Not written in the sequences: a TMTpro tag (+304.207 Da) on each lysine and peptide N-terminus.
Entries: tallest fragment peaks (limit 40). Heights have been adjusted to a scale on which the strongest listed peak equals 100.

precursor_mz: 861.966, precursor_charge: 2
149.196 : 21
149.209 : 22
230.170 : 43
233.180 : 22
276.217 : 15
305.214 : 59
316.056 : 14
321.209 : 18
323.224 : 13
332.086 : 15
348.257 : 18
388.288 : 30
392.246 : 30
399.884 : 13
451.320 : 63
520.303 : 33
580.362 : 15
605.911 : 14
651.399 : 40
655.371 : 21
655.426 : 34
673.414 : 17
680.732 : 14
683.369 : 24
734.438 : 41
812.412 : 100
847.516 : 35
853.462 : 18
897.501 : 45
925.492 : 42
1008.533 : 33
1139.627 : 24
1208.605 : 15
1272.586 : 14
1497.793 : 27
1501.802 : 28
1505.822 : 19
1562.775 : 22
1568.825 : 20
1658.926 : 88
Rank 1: SQYEIM(+15.99)AEK - 99%
Modified residues: oxidation on M6
Elemental formula: C63[13C]14H125N13[15N]4O24S
Theoretical neutral mass: 1721.9155 Da
Explained intensity: 53%
Species: Mus musculus
Precursor neutral mass: 1721.917 Da
Annotation: 451.320 -> y1; 580.362 -> y2; 651.399 -> y3; 392.246 -> b1; 520.303 -> b2; 683.369 -> b3; 812.412 -> b4; 925.492 -> b5; 734.438 -> y4-CH4SO; 847.516 -> y5-CH4SO; 1139.627 -> y7-CH4SO; 1008.533 -> b6-CH4SO; 1208.605 -> b8-CH4SO; 655.371 -> a3; 897.501 -> a5; 305.214 -> tag ion

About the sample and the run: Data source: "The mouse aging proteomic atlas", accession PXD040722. The sample comes from Mus musculus. The sample: strain: C57BL/6J; genotype: wild type; mixed in run: ages 6, 15, 24 and 30 months. Proteins were subjected to digestion with trypsin. Spectra from Orbitrap Fusion Lumos.